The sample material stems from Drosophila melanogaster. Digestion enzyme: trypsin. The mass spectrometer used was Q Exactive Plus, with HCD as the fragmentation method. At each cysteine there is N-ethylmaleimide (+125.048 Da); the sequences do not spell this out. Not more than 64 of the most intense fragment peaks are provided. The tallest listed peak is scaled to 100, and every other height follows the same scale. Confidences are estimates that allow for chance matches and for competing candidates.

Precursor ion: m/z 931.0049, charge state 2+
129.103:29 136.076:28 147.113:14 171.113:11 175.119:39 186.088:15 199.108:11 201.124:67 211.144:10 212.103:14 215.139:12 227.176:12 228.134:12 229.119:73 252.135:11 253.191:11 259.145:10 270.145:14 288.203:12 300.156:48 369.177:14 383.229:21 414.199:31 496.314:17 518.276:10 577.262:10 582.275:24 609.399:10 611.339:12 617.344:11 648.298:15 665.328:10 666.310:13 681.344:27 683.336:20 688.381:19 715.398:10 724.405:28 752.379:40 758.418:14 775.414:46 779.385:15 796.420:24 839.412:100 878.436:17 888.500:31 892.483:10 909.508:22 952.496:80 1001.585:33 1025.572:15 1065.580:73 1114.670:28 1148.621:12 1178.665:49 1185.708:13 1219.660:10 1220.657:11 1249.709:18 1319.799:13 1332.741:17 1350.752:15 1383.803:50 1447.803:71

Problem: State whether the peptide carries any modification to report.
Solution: Yes, the peptide is modified: oxidation on M14 and oxidation on M15.

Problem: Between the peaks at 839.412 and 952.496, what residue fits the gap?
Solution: That is a gap of 113.084, so it matches leucine or isoleucine (L/I) (residue mass 113.084).

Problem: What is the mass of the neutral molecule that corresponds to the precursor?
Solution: Taking the proton mass 1.00728 off the m/z and then multiplying by 2 gives 1859.995 Da.

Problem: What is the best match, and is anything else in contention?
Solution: DLANPTALLLSAVM(ox)M(ox)LR [90%]

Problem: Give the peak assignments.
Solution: internal AV (171.113), y1 (175.119), internal AN (186.088), internal PT (199.108), a2 (201.124), internal NP (212.103), internal LL (227.176), b2 (229.119), internal PTA-H2O (252.135), internal PTA (270.145), y2 (288.203), b3 (300.156), internal PTAL (383.229), b4 (414.199), internal PTALL (496.314), y4-CH4SO (518.276), y4 (582.275), internal PTALLL (609.399), y5-CH4SO (617.344), b7-H2O (665.328), b7-NH3 (666.310), y5 (681.344), b7 (683.336), y6-CH4SO (688.381), y13-H2O 2+ (715.398), y13 2+ (724.405), y6 (752.379), y7-CH4SO (775.414), b8 (796.420), y7 (839.412), y8-CH4SO (888.500), b9-NH3 (892.483), b9 (909.508), y8 (952.496), y9-CH4SO (1001.585), y9 (1065.580), y10-CH4SO (1114.670), y10 (1178.665), y11-CH4SO (1185.708), y11 (1249.709), y12-H2O (1332.741), y12 (1350.752), y13-CH4SO (1383.803), y13 (1447.803)

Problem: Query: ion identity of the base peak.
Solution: m/z 839.412 represents y7, namely the last 7 residues (SAVMMLR), charge 1+.